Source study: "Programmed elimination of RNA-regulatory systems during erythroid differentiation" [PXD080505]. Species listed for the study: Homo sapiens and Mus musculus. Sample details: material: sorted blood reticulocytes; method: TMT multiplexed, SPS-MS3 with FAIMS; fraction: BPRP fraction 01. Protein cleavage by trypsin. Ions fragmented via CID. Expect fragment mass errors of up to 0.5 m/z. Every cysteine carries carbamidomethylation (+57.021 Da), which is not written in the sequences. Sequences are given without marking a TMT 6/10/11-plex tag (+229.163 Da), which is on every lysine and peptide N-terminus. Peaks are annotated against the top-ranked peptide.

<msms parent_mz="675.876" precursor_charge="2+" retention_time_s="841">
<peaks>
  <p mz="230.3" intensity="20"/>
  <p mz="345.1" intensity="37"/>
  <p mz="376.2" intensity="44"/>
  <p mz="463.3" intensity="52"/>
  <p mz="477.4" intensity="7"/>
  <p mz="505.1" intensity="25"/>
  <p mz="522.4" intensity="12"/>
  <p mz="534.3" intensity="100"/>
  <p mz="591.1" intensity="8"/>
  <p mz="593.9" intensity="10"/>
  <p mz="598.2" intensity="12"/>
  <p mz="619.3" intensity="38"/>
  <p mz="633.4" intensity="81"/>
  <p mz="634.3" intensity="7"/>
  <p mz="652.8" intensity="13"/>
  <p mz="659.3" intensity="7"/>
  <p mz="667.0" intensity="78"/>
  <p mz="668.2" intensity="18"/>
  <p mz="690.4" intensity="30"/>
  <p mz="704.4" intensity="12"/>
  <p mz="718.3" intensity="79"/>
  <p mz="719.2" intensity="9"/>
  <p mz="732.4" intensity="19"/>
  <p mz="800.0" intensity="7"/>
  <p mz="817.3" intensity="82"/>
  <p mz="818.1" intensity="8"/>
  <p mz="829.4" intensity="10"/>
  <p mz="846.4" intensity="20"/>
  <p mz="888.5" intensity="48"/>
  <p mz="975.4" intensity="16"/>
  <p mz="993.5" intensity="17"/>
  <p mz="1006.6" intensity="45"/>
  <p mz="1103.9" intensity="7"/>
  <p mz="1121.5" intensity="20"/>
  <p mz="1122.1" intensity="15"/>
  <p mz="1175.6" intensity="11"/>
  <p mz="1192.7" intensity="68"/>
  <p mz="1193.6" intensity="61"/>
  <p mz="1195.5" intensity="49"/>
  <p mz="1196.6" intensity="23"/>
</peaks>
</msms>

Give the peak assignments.
y(1) +K (376.2), y(2) +S (463.3), y(3) +A (534.3), y(4) +V (633.4), y(5) +V (732.4), y(6) +N (846.4), y(7) +C (1006.6), b(1) +D (345.1), b(2) +C (505.1), b(3) +N (619.3), b(4) +V (718.3), b(5) +V (817.3), b(6) +A (888.5), b(7) +S (975.4), y(6)-NH3 (829.4), a(3) (591.1), prec-H2O^2 (667.0), y(4) iso1 (634.3), b(4) iso1 (719.2), b(5) iso1 (818.1)

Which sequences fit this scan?
DCNVVASK
Certainty: 99%
Competing matches: none found

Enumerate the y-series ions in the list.
y1, y2, y3, y4, y5, y6 and y7.